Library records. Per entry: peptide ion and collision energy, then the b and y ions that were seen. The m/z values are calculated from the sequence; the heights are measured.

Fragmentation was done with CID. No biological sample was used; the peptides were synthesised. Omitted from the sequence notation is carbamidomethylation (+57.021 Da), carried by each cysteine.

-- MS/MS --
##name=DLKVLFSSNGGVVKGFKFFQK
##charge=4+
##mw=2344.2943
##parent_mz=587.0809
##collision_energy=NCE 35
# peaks
* 179.110   0.06 b3++
* 228.644   1.38 b4++
* 229.118   6.68 b2
* 233.139   2.31 y5+++
* 275.171   1.38 y2
* 282.162   0.39 y6+++
* 285.158   2.77 y4++
* 285.186   2.77 b5++
* 301.169   0.72 y7+++
* 349.205   3.50 y5++
* 357.213   4.95 b3
* 358.721   5.90 b6++
* 402.237   6.22 b7++
* 422.240   4.26 y3
* 422.739   4.26 y6++
* 428.920   7.15 y11+++
* 445.753   3.01 b8++
* 447.927   22.51 y12+++
* 451.250   5.33 y7++
* 456.282   16.21 b4
* 482.277   2.54 b14+++
* 502.774   3.64 b9++
* 514.952   24.40 y14+++
* 515.298   24.40 y8++
* 531.285   15.80 b10++
* 543.963   44.29 y15+++
* 564.832   19.09 y9++
* 569.308   92.19 y4
* 569.366   92.19 b5
* 609.330   2.56 b12++
* 614.366   7.57 y10++
* 630.681   8.65 y17+++
* 642.028   2.84 b18+++
* 642.877   47.12 y11++
* 658.864   5.47 b13++
* 663.703   24.52 y18+++
* 671.388   67.58 y12++
* 691.051   4.42 b19+++
* 697.403   6.65 y5
* 706.402   56.74 y19+++
* 716.434   37.23 b6
* 722.912   5.14 b14++
* 728.409   100.00 y13++
* 733.737   7.40 b20+++
* 751.422   6.04 b15++
* 771.925   63.72 y14++
* 803.466   20.08 b7
* 815.441   66.75 y15++
* 824.956   3.29 b16++
* 844.472   1.92 y6
* 888.975   22.01 y16++
* 889.004   22.01 b17++
* 890.498   16.96 b8
* 901.493   6.56 y7
* 945.517   3.04 y17++
* 962.538   0.62 b18++
* 995.051   2.65 y18++
* 1004.541   2.14 b9
* 1029.588   1.96 y8
* 1036.072   0.44 b19++
* 1059.099   0.38 y19++
* 1061.563   1.10 b10
* 1115.641   0.18 y20++
* 1118.584   0.82 b11
* 1128.656   0.59 y9
* 1217.652   0.41 b12
* 1284.746   0.06 y11
* 1316.721   0.18 b13
* 1444.816   0.05 b14

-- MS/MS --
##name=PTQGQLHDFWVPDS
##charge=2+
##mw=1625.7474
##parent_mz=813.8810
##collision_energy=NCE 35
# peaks
* 318.130   39.67 y3
* 327.166   0.40 b3
* 384.188   0.14 b4
* 417.198   5.32 y4
* 439.212   0.22 b8++
* 501.719   0.09 y8++
* 512.246   0.73 b5
* 512.746   0.73 b9++
* 558.261   0.13 y9++
* 603.277   0.86 y5
* 605.786   6.10 b10++
* 622.291   0.22 y10++
* 625.330   1.32 b6
* 655.320   15.65 b11++
* 703.846   4.94 b12++
* 714.831   0.40 y12++
* 750.346   1.36 y6
* 761.360   11.82 b13++
* 762.389   2.87 b7
* 765.355   0.58 y13++
* 865.373   0.24 y7
* 877.416   2.93 b8
* 1002.432   1.57 y8
* 1024.485   4.53 b9
* 1115.516   0.82 y9
* 1210.564   11.11 b10
* 1243.574   0.23 y10
* 1300.596   0.52 y11
* 1309.632   100.00 b11
* 1406.685   0.03 b12
* 1428.654   0.19 y12
* 1521.712   0.02 b13

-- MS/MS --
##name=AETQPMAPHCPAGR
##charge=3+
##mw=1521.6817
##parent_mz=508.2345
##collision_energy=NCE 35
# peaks
* 152.092   0.45 y3++
* 175.119   1.70 y1
* 201.087   7.75 b2
* 232.140   0.39 y2
* 280.634   0.72 y5++
* 302.135   2.83 b3
* 303.178   0.99 y3
* 349.164   1.23 y6++
* 397.690   6.17 y7++
* 400.230   4.08 y4
* 430.193   8.77 b4
* 433.208   7.23 y8++
* 482.221   2.82 b9++
* 527.246   0.50 b5
* 547.255   100.00 y10++
* 560.261   1.72 y5
* 562.237   0.75 b10++
* 610.763   0.82 b11++
* 611.284   8.23 y11++
* 646.282   1.73 b12++
* 658.286   2.49 b6
* 661.808   55.96 y12++
* 697.320   1.22 y6
* 726.330   1.06 y13++
* 729.324   1.74 b7
* 794.373   0.91 y7
* 826.376   0.13 b8
* 865.410   0.13 y8
* 963.435   0.04 b9
* 1093.503   0.19 y10
* 1123.466   0.05 b10

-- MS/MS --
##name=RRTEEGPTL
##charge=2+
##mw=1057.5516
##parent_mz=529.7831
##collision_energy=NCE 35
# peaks
* 233.150   5.34 y2
* 272.154   30.08 b4++
* 313.210   12.40 b2
* 330.202   16.76 y3
* 336.675   100.00 b5++
* 365.186   15.83 b6++
* 387.224   22.84 y4
* 413.712   18.79 b7++
* 414.257   18.79 b3
* 451.733   21.02 y8++
* 464.236   67.53 b8++
* 516.266   9.53 y5
* 543.300   10.41 b4
* 645.309   2.32 y6
* 672.342   28.78 b5
* 729.364   6.22 b6
* 746.357   4.61 y7
* 826.417   0.44 b7
* 902.458   3.53 y8
* 927.464   0.40 b8